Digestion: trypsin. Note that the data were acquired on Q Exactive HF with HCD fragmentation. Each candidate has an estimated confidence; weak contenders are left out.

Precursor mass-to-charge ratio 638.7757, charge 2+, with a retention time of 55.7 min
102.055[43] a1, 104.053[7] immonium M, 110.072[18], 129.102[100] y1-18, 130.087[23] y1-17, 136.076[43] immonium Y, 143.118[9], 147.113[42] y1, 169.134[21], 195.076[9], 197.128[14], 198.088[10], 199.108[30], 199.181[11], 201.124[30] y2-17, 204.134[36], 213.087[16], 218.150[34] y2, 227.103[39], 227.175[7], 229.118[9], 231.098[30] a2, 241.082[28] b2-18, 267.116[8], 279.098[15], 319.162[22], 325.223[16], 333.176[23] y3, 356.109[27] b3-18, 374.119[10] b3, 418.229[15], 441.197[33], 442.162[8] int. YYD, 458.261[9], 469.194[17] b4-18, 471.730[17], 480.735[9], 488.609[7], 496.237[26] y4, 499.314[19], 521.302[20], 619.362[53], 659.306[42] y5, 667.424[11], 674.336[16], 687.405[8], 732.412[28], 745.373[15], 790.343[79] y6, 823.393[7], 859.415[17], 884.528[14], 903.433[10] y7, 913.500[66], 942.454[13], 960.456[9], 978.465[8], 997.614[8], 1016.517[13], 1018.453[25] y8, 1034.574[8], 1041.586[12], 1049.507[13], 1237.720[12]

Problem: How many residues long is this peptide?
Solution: 10 amino acid residues.

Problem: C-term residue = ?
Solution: Lysine, K.

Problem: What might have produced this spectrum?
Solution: EEDIMYYDAK (0.99)

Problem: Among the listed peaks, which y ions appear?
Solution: y1, y2, y3, y4, y5, y6, y7 and y8.

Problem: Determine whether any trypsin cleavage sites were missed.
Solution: None were missed.

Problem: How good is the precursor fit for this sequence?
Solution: Compared with the calculated m/z (638.7737), the error amounts to +3.1 ppm.